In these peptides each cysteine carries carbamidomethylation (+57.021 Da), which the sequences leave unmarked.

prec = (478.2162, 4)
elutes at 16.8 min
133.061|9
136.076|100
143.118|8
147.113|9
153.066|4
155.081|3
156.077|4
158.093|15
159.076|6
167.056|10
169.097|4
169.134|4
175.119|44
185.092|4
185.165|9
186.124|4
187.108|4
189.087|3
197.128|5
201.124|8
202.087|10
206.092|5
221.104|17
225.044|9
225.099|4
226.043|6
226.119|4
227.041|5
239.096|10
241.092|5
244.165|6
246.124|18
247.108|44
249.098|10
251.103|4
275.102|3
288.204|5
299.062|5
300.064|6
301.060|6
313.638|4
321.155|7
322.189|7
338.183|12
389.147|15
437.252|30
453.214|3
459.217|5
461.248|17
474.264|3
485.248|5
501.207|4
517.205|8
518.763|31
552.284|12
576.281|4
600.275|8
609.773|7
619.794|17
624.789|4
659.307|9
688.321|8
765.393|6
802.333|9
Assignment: QYDQHSDDRNVDVYR
Certainty: secure, 99%
PTMs: none; Chemical formula: C79H116N26O30; Error: +0.3 ppm; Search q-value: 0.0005
Labelled peaks:
| m/z | ion |
|---|---|
| 136.076 | imm Y |
| 175.119 | y1 |
| 518.763 | y8++ |
| 437.252 | y3 |
| 619.794 | y10++ |
| 461.248 | y7++ |
| 389.147 | b3-H2O |
| 158.093 | y1-NH3 |
| 338.183 | y2 |
| 552.284 | y4 |
| 688.321 | y11++ |
| 517.205 | b4-H2O |
| 321.155 | y2-NH3 |
| 765.393 | y6 |
| 459.217 | y11+++ |
| 485.248 | int(DRNV) |
| 576.281 | y9++ |
| 225.099 | int(HS) |
| 501.207 | int(DDRN) |
| 275.102 | b2-NH3 |

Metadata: Enzyme: trypsin. Fragmentation type: HCD.